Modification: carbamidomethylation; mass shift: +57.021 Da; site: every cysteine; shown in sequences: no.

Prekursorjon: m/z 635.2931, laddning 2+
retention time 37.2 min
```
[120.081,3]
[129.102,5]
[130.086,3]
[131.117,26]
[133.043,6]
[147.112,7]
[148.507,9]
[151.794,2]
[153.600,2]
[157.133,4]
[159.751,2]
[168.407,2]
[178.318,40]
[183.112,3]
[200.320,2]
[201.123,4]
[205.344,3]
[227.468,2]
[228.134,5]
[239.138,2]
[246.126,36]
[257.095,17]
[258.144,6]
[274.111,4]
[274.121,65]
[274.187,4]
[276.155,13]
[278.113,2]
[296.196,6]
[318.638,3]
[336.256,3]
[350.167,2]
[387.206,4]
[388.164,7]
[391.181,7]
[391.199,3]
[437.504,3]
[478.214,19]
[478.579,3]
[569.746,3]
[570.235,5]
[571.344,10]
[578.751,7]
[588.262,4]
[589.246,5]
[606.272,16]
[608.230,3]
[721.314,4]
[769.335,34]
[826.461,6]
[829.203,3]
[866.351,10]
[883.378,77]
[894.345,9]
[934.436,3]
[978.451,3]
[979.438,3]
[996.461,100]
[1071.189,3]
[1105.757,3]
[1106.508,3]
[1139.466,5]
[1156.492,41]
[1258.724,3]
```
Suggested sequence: ICINYQSDEK, probability 99%
Monoisotopic mass: 1268.5707 Da | Mass error: +0.7 ppm | Explained intensity: 72% | Bonds covered: 9 of 9 | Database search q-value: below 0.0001 | Neutral mass: 1268.572 Da | Stretches of unproven order: none
Ion assignments:
y1-H2O	129.102
y1-NH3	130.086
imm(C(cam))	133.043
y1	147.112
internal IN	228.134
a2	246.126
y2-H2O	258.144
b2	274.121
y2	276.155
internal NY	278.113
b3	387.206
internal CIN	388.164
y3	391.181
internal INY	391.199
y4	478.214
y9-H2O^2	569.746
y9-NH3^2	570.235
y9^2	578.751
y5-H2O	588.262
y5-NH3	589.246
y5	606.272
y6	769.335
y7-NH3	866.351
y7	883.378
y8-H2O	978.451
y8-NH3	979.438
y8	996.461
y9-NH3	1139.466
y9	1156.492

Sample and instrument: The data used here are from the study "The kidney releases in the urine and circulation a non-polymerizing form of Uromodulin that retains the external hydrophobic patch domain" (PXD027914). Digested with trypsin. Fragmentation: HCD.